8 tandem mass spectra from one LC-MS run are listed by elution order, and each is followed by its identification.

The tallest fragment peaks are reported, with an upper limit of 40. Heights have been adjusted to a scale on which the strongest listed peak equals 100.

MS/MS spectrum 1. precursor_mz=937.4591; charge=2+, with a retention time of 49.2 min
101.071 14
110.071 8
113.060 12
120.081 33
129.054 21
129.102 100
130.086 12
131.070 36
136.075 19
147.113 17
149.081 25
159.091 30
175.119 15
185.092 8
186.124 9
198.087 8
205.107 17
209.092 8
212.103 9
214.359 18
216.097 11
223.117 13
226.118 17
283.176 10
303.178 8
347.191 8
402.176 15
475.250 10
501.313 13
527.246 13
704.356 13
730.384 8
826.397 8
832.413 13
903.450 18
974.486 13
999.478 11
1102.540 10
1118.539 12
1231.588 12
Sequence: QSWLQEQAAGATQQAEK
Reliability: 0.99
Modified residues: none
Explained intensity: 47%
Protein's organism: Mus musculus
Stretches of unproven order: Q1-S2, L4-Q5, G10-A11, T12-Q13, A15-E16
Identified fragments: a1 at 101.071, y1-H2O at 129.102, y1-NH3 at 130.086, y1 at 147.113, W immonium at 159.091, b2-H2O at 198.087, b2 at 216.097, y3 at 347.191, b3 at 402.176, y4 at 475.250, y6 at 704.356, y8 at 832.413, y9 at 903.450, y10 at 974.486, y11 at 1102.540, y12 at 1231.588

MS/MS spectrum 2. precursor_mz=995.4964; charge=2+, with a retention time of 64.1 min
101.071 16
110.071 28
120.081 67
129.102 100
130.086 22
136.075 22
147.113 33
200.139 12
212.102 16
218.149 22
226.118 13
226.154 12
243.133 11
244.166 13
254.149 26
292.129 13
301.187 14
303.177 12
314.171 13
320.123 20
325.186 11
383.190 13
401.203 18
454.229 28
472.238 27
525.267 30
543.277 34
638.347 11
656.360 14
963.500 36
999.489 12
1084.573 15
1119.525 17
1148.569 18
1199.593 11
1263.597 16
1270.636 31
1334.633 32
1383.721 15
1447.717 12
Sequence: ASLEAAIADAEQRGEM[Oxidation]AIK
Reliability: 0.85
Modified residues: oxidation on M16
Explained intensity: 66%
Protein's organism: Mus musculus
Stretches of unproven order: A1-E4, A10-I18
Identified fragments: Q immonium at 101.071, y1-H2O at 129.102, y1-NH3 at 130.086, y1 at 147.113, a3 at 244.166, b3-H2O at 254.149, internal-LEA at 314.171, b4-H2O at 383.190, b4 at 401.203, b5-H2O at 454.229, b5 at 472.238, b6-H2O at 525.267, b6 at 543.277, b7-H2O at 638.347, b7 at 656.360, p-CH4SO^2+ at 963.500, y10-CH4SO at 1084.573, y10 at 1148.569, y11-CH4SO at 1199.593, y11 at 1263.597, y12-CH4SO at 1270.636, y12 at 1334.633, y13-CH4SO at 1383.721, y13 at 1447.717

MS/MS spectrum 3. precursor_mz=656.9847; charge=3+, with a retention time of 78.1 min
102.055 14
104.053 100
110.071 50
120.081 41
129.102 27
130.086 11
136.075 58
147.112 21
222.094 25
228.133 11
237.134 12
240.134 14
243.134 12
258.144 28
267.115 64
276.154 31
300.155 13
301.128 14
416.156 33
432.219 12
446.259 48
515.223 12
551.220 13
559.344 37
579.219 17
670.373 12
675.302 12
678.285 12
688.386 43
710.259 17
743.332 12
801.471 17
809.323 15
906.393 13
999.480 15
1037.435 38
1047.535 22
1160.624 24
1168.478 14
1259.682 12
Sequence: MYDYHVLDMIELGIEK
Reliability: 0.99
Modified residues: none
Explained intensity: 82%
Protein's organism: Mus musculus
Stretches of unproven order: M1-H5, G13-I14
Identified fragments: E immonium at 102.055, M immonium at 104.053, H immonium at 110.071, y1-H2O at 129.102, y1-NH3 at 130.086, Y immonium at 136.075, y1 at 147.112, internal-HV at 237.134, internal-IE at 243.134, y2-H2O at 258.144, a2 at 267.115, y2 at 276.154, internal-ELG at 300.155, internal-YH at 301.128, internal-DYH at 416.156, y4 at 446.259, internal-DYHV at 515.223, y5 at 559.344, internal-YDYH at 579.219, y6-H2O at 670.373, y6 at 688.386, b5 at 710.259, y7 at 801.471, b6 at 809.323, b8 at 1037.435, y9 at 1047.535, y10 at 1160.624, b9 at 1168.478, y11 at 1259.682

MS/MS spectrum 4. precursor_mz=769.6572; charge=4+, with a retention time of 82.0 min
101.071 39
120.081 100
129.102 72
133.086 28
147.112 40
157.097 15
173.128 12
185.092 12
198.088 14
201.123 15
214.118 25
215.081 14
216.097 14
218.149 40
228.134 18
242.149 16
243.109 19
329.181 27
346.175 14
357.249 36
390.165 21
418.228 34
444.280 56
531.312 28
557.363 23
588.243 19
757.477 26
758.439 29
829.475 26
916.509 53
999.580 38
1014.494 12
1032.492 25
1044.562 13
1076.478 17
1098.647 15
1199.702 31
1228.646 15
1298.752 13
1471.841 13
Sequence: GSM[Oxidation]GTGVGLGGFGGAGVGGITAVTVNQSLLSPLK
Reliability: 0.90
Modified residues: oxidation on M3
Explained intensity: 60%
Protein's organism: Mus musculus
Stretches of unproven order: G1-A22, N26-Q27, S28-L29, P32-L33
Identified fragments: Q immonium at 101.071, F immonium at 120.081, y1-H2O at 129.102, y1 at 147.112, internal-GTG-H2O at 198.088, internal-GVG at 214.118, internal-GTG at 216.097, internal-GLG at 228.134, internal-GGAG at 243.109, internal-QSL at 329.181, y3 at 357.249, y4 at 444.280, y5 at 557.363, b7-H2O at 588.243, y7 at 757.477, y9 at 999.580, b13-H2O at 1076.478, y10 at 1098.647, y11 at 1199.702, y12 at 1298.752

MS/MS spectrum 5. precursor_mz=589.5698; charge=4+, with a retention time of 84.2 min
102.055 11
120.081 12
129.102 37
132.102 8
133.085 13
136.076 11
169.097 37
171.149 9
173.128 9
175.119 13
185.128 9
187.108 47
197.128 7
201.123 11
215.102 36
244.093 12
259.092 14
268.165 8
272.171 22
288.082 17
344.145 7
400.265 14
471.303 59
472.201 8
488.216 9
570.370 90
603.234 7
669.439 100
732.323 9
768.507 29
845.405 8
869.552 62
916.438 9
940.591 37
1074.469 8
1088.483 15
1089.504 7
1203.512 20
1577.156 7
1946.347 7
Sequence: VDGDALMKDVEEIATVVVAKPR
Reliability: 0.90
Modified residues: none
Explained intensity: 70%
Protein's organism: Mus musculus
Stretches of unproven order: V1-D2, G3-I13
Identified fragments: E immonium at 102.055, internal-TV-CO at 173.128, y1 at 175.119, internal-AL at 185.128, a2 at 187.108, internal-TV at 201.123, b2 at 215.102, internal-GDA at 244.093, internal-EE at 259.092, y2 at 272.171, internal-DGD at 288.082, internal-DVE at 344.145, y3 at 400.265, y4 at 471.303, y5 at 570.370, y6 at 669.439, y7 at 768.507, y8 at 869.552, y9 at 940.591

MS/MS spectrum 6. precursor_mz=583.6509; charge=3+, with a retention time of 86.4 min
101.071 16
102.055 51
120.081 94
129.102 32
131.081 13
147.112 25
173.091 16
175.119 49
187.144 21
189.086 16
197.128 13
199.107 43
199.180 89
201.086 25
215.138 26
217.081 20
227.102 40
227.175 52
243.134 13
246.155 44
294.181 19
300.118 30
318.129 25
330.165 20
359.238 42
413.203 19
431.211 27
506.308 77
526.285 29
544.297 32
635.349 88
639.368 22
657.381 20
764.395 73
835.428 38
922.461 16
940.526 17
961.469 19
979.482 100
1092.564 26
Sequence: LLTSEILGSAEEFLAR
Reliability: 0.99
Modified residues: none
Explained intensity: 84%
Stretches of unproven order: T3-E5
Identified fragments: E immonium at 102.055, F immonium at 120.081, internal-AE-CO at 173.091, y1 at 175.119, internal-LT-CO at 187.144, internal-TS at 189.086, internal-LT-H2O at 197.128, a2 at 199.180, internal-AE at 201.086, internal-LT at 215.138, internal-SE at 217.081, b2 at 227.175, internal-EI at 243.134, y2 at 246.155, internal-TSE-H2O at 300.118, internal-TSE at 318.129, internal-SEI at 330.165, y3 at 359.238, internal-LTSE at 431.211, y4 at 506.308, b5-H2O at 526.285, b5 at 544.297, y5 at 635.349, b6-H2O at 639.368, b6 at 657.381, y6 at 764.395, y7 at 835.428, y8 at 922.461, y9-H2O at 961.469, y9 at 979.482, y10 at 1092.564

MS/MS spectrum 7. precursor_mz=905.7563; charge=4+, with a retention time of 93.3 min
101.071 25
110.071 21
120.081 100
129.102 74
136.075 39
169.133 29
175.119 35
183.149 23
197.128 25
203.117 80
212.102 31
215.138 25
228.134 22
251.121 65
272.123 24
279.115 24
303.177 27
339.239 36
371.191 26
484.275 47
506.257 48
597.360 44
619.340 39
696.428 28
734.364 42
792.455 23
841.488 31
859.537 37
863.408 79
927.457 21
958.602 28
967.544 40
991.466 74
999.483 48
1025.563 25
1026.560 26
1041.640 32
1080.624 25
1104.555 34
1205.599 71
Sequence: FMPVSSLIVGVDLVPIKPLPNVVTLQEDITTER
Reliability: 0.90
Modified residues: none
Explained intensity: 60%
Protein's organism: Mus musculus
Stretches of unproven order: F1-M2, P3-D12, L13-V23, T30-E32
Identified fragments: Q immonium at 101.071, F immonium at 120.081, internal-PV-CO at 169.133, y1 at 175.119, internal-PV at 197.128, internal-PN at 212.102, internal-TL at 215.138, a2 at 251.121, internal-GVD at 272.123, b2 at 279.115, internal-PIK at 339.239, internal-LQE at 371.191, internal-PVSSL at 484.275, y4 at 506.257, internal-PVSSLI at 597.360, y5 at 619.340, y6 at 734.364, y21^3+ at 792.455, y7 at 863.408, y8 at 991.466, y9 at 1104.555, y10 at 1205.599

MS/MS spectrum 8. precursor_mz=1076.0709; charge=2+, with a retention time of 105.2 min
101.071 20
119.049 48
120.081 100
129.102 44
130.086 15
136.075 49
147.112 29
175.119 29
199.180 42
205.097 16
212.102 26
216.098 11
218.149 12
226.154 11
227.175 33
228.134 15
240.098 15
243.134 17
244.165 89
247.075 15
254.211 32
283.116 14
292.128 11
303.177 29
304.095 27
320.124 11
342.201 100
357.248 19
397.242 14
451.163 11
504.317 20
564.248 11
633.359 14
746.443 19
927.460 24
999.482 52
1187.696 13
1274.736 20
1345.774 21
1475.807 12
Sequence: LLDMGFEASINTILEFLPK
Reliability: 0.99
Modified residues: none
Explained intensity: 63%
Protein's organism: Mus musculus
Stretches of unproven order: M4-E7, I10-I13
Identified fragments: F immonium at 120.081, y1-H2O at 129.102, y1-NH3 at 130.086, y1 at 147.112, a2 at 199.180, internal-GF at 205.097, internal-NT at 216.098, y2-H2O at 226.154, b2 at 227.175, internal-IN at 228.134, internal-LE at 243.134, y2 at 244.165, internal-DM at 247.075, internal-DMG at 304.095, b3 at 342.201, y3 at 357.248, internal-DMGF at 451.163, y4 at 504.317, y5 at 633.359, y6 at 746.443, y10 at 1187.696, y11 at 1274.736, y12 at 1345.774

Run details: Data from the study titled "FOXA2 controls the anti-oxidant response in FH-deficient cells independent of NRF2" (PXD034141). Source species: Mus musculus. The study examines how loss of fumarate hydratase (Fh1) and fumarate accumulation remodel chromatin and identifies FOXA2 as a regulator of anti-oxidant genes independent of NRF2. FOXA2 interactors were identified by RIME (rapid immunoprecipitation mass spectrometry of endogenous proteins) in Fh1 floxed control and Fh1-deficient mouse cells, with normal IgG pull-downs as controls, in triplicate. Conditions of this sample: strain: Fh1fl/fl cell line; material: cells; genotype: wild type (Fh1 floxed); time: 48 hours culture; extract: RIME immunoprecipitation, on-bead tryptic digest. The proteins had been digested by trypsin. These are HCD spectra acquired on Q Exactive HF.